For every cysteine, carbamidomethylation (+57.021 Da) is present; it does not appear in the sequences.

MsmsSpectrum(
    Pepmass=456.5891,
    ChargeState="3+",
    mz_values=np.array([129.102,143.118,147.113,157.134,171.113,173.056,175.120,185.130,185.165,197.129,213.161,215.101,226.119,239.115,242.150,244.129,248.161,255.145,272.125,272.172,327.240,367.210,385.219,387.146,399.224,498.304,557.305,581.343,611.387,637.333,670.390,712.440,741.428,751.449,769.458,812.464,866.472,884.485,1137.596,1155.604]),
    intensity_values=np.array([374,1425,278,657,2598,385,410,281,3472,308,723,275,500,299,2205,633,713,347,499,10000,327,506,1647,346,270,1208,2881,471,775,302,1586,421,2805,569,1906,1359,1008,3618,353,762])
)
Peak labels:
y8+	884.485
a2+	185.165
y7+	769.458
y3+	385.219
y4+	498.304
y8-H2O+	866.472
y5+	611.387
y11+	1155.604
b2+	213.161
y2+	248.161
y7-H2O+	751.449
y3-H2O+	367.210
internal VN[Deamidated]G	272.125
y6+	712.440
y1-H2O+	129.102
y11-H2O+	1137.596
y1+	147.113
Interpretation: LVN[Deamidated]GVDGTIIHTK - very strong
PTMs: deamidation on N3
Molecular formula: C60H102N16O20
Monoisotopic mass: 1366.7456 Da
Error: -0.1 ppm
Share of listed intensity explained: 38%
Bond coverage: 9 of 12
Organism: Trichoplusia ni
Observed mass: 1366.745 Da
Order not shown by the fragments: L1-V2, N3-V5

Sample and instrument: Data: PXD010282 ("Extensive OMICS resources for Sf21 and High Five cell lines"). The study covers Spodoptera frugiperda and Trichoplusia ni. Digestion enzyme: trypsin. The software merged each recognised isotope cluster into one peak at charge 1.